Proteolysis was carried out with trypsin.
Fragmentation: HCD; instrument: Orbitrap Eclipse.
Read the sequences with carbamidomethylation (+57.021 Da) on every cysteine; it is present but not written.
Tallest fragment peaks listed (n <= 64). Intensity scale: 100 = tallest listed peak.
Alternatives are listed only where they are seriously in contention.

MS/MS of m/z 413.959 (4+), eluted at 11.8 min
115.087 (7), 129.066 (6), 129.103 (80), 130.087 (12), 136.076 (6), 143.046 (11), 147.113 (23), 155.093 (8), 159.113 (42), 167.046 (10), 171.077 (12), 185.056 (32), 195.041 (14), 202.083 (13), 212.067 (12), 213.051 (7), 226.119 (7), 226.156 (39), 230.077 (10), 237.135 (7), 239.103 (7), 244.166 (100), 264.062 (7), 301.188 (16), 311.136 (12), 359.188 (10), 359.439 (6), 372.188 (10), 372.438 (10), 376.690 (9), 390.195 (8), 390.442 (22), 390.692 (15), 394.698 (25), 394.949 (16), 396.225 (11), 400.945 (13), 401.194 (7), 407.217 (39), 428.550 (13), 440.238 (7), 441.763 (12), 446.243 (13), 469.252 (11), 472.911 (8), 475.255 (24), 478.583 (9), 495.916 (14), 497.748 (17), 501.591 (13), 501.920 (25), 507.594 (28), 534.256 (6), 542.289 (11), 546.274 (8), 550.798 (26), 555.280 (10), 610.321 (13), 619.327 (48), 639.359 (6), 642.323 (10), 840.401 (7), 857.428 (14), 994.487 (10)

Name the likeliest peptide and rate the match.
DNSVHW[+31.9898]ERPQKPK - 0.90

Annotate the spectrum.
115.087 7 ?
129.066 6 ?
129.103 80 y(1)-H2O
130.087 12 y(1)-NH3
136.076 6 ?
143.046 11 ?
147.113 23 y(1)
155.093 8 ?
159.113 42 ?
167.046 10 ?
171.077 12 ?
185.056 32 ?
195.041 14 ?
202.083 13 a(2)
212.067 12 b(2)-H2O
213.051 7 b(2)-NH3
226.119 7 ?
226.156 39 y(2)-H2O
230.077 10 b(2)
237.135 7 ?
239.103 7 ?
244.166 100 y(2)
264.062 7 ?
301.188 16 ?
311.136 12 ?
359.188 10 ?
359.439 6 ?
372.188 10 ?
372.438 10 ?
376.690 9 ?
390.195 8 ?
390.442 22 ?
390.692 15 ?
394.698 25 ?
394.949 16 ?
396.225 11 ?
400.945 13 ?
401.194 7 ?
407.217 39 ?
428.550 13 ?
440.238 7 ?
441.763 12 y(7)++
446.243 13 y(10)+++
469.252 11 ?
472.911 8 ?
475.255 24 y(11)+++
478.583 9 ?
495.916 14 ?
497.748 17 ?
501.591 13 ?
501.920 25 ?
507.594 28 ?
534.256 6 ?
542.289 11 y(8)-NH3++
546.274 8 ?
550.798 26 y(8)++
555.280 10 ?
610.321 13 y(9)-H2O++
619.327 48 y(9)++
639.359 6 ?
642.323 10 ?
840.401 7 ?
857.428 14 ?
994.487 10 ?

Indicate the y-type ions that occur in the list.
y1, y2, y7, y8, y9, y10 and y11.

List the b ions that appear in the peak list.
b2.